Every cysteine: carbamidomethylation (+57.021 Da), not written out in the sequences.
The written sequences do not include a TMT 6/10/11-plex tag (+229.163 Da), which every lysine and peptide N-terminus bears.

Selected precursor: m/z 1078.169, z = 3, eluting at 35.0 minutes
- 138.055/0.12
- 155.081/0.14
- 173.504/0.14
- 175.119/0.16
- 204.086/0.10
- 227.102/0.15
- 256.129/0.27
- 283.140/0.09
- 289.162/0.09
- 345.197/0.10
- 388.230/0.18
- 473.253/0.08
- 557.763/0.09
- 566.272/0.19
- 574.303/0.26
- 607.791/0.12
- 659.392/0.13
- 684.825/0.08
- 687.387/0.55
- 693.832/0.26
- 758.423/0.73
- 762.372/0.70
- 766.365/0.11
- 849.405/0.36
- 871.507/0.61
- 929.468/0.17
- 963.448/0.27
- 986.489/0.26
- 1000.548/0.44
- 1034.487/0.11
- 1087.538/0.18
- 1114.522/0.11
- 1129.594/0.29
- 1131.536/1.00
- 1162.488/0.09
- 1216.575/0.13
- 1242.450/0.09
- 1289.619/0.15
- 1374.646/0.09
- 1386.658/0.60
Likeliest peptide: DQTIALEECNQEGEPGTPANSPSSTSQR
Probability: 0.99
PTMs: only the fixed ones
Molecular formula: C127[13C]4H211N38[15N]O54S
Calculated mass: 3231.4789 Da
Bond coverage: 16 of 27
Protein match: Immunoglobulin superfamily member 1 (IGSF1, Q8N6C5)
Protein positions: 1300-1327
Precursor neutral mass: 3231.485 Da
Matched peaks: 175.119 -> y1, 762.372 -> y7, 849.405 -> y8, 963.448 -> y9, 1034.487 -> y10, 1131.536 -> y11, 566.272 -> y11²⁺, 1386.658 -> y14, 693.832 -> y14²⁺, 345.197 -> b1, 473.253 -> b2, 574.303 -> b3, 687.387 -> b4, 758.423 -> b5, 871.507 -> b6, 1000.548 -> b7, 1129.594 -> b8, 1289.619 -> b9, 557.763 -> y11-NH3²⁺, 607.791 -> y12-H2O²⁺, 684.825 -> y14-H2O²⁺, 659.392 -> a4, 155.081 -> internal PG, 227.102 -> internal EP, 256.129 -> internal PGT, 283.140 -> internal PAN

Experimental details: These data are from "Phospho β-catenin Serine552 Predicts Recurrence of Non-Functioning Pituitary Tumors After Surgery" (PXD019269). The sample was sourced from Homo sapiens. Phosphoproteomic comparison of non-functioning pituitary neuroendocrine tumours grouped as non-invasive/non-recurrent, invasive and recurrent, aiming to find phosphorylation markers of recurrence after surgery. Tumour lysates were pooled per subgroup, TMT 4-plex labelled, combined, fractionated into 12 fractions and each fraction run in duplicate. Conditions of this sample: material: pituitary tumour tissue; clinical group: non-functioning pituitary tumour; extract: TiO2 phosphopeptide enrichment; tmt channels: non-invasive/non-recurrent (126), invasive (127, 129), recurrent (130); fraction: bRPLC fraction 2. For digestion, trypsin was used. Instrument: LTQ Orbitrap (fragmentation by HCD).